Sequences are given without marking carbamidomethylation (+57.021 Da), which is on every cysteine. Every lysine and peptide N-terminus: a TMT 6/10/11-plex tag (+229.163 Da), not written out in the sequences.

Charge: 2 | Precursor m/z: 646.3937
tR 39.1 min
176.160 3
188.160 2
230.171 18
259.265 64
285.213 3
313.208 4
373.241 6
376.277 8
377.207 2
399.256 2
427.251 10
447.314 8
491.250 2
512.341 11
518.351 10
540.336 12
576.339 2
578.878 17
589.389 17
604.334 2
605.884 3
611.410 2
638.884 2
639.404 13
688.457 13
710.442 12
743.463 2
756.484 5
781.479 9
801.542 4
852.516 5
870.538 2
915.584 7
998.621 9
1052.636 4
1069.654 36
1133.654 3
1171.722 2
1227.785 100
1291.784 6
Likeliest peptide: M[Oxidation]NIVAAAK (confidence 99%)
Calculated monoisotopic mass: 1290.7735 Da
Share of listed intensity explained: 37%
Cleavages seen: 7 of 7
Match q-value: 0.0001
Protein match: Protein-glutamine gamma-glutamyltransferase (tgl, P40746)
Species: Bacillus subtilis
Observed mass: 1290.773 Da
Residues the ladder does not order: none
Interpreted peaks: 230.171 -> tag ion, 376.277 -> y1, 377.207 -> b1, 427.251 -> b2-CH4SO, 447.314 -> y2, 491.250 -> b2, 518.351 -> y3, 540.336 -> b3-CH4SO, 576.339 -> a3, 589.389 -> y4, 604.334 -> b3, 639.404 -> b4-CH4SO, 688.457 -> y5, 710.442 -> b5-CH4SO, 781.479 -> b6-CH4SO, 801.542 -> y6, 852.516 -> b7-CH4SO, 915.584 -> y7, 1291.784 -> precursor

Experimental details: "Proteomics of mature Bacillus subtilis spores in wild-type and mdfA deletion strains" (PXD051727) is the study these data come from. Species of origin: Bacillus subtilis PY79. Experimental condition: strain: PY79; material: mature spores; extract: high pH reversed-phase peptide fraction; fraction: 6. Protease: trypsin. Instrument for these spectra: Orbitrap Fusion.